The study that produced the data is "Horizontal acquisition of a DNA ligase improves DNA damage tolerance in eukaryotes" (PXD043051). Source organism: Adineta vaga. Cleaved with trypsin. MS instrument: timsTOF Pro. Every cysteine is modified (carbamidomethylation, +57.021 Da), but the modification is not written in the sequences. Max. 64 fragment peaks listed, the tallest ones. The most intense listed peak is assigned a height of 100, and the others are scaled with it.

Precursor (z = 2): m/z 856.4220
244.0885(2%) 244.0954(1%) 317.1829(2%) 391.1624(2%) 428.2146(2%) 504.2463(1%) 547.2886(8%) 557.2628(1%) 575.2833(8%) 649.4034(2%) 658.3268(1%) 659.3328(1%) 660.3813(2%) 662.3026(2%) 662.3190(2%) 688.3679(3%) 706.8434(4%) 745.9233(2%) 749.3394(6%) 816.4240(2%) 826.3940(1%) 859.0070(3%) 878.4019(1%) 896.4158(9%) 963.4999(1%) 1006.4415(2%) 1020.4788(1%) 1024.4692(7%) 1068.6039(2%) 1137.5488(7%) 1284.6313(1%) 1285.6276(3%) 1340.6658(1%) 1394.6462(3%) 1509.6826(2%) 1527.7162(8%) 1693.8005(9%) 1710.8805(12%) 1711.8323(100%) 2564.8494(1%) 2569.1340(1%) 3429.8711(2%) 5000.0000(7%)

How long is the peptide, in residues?
Residues: 14.

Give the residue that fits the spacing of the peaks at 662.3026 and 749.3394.
Delta = 87.0368; match: serine (S) (residue mass 87.0320).

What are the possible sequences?
ALDQFLQFSDERDK
Estimated confidence: 99%

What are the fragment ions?
391.1624 (DQF internal), 428.2146 (b4), 504.2463 (LDQF internal), 547.2886 (y4), 557.2628 (b5-H2O), 575.2833 (b5), 662.3026 (y5), 688.3679 (b6), 706.8434 (y11^2), 749.3394 (y6), 816.4240 (b7), 878.4019 (y7-H2O), 896.4158 (y7), 963.4999 (b8), 1006.4415 (y8-H2O), 1024.4692 (y8), 1137.5488 (y9), 1284.6313 (y10), 1394.6462 (y11-H2O), 1509.6826 (y12-H2O), 1527.7162 (y12), 1711.8323 (parent)

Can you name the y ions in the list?
y4, y5, y6, y7, y8, y9, y10, y11 and y12.

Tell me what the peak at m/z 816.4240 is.
The peak at m/z 816.4240 belongs to b7, i.e. the first 7 residues (ALDQFLQ), charge 1+.

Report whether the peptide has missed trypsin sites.
1 altogether: after R12.

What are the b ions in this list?
b4, b5, b6, b7 and b8.